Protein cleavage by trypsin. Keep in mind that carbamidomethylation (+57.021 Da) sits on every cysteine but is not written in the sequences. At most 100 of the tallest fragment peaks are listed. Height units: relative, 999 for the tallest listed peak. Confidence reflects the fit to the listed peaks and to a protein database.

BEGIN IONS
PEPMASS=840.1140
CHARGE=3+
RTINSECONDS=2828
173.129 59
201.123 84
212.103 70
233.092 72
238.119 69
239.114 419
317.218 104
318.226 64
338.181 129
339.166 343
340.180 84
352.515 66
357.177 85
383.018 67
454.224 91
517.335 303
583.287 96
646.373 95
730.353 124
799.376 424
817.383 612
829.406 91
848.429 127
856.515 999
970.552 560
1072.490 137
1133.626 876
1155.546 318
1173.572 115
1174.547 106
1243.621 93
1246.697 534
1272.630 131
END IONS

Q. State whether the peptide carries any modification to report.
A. No, none to report.

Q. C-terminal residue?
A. K (lysine).

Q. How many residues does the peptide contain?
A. Number of residues: 24.

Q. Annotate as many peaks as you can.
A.
* 317.218 = y3 +GLK
* 517.335 = y5 +SI
* 646.373 = y6 +E
* 856.515 = y8 +PI
* 970.552 = y9 +N
* 1133.626 = y10 +Y
* 1246.697 = y11 +L
* 239.114 = b2 +TH
* 338.181 = b3 +V
* 583.287 = b6 +TSG
* 730.353 = b7 +F
* 817.383 = b8 +S
* 1072.490 = b11 +PSA
* 1173.572 = b12 +T
* 1272.630 = b13 +V
* 799.376 = b8-H2O
* 1155.546 = b12-H2O
* 173.129 = internal VT-CO
* 201.123 = internal VT
* 212.103 = internal NP
* 357.177 = internal PSAT
* 454.224 = internal NPIE

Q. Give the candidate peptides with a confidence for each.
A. THVTSGFSPSATVLYNPIESIGLK
Chance of being right: 99%